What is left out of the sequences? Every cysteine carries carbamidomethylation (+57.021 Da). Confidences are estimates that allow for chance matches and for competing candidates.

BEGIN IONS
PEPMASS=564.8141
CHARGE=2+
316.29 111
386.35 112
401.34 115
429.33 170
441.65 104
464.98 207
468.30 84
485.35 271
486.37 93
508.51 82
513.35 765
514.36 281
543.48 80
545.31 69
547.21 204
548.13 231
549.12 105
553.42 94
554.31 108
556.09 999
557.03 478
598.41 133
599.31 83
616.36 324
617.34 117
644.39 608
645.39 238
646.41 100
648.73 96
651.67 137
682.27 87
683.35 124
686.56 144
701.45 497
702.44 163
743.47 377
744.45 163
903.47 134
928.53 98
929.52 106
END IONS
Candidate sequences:
  LSGQVMPQLR	almost certain, 99%
Mods: none | Elemental formula: C48H85N15O14S | Calculated mass: 1127.6121 Da | Precursor mass error: +1.4 ppm | Explained intensity: 58% | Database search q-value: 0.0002 | Residues whose order the peaks leave open: G3-Q4, P7-R10
What each peak is: 513.35: y4, 644.39: y5, 743.47: y6, 928.53: y8, 464.98: y8++, 508.51: y9++, 386.35: b4, 485.35: b5, 616.36: b6, 468.30: b5-NH3, 598.41: b6-H2O, 556.09: p-H2O++, 486.37: b5 13C, 514.36: y4 13C, 617.34: b6 13C, 645.39: y5 13C, 744.45: y6 13C

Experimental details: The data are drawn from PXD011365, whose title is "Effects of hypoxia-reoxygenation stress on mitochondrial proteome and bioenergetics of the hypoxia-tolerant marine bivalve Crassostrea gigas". Sample organism: Magallana gigas. Conditions of this sample: material: gill mitochondria; extract: phosphoprotein-enriched mitochondrial proteins. The digesting enzyme was trypsin. The fragment scans are low resolution (about ±0.5 m/z).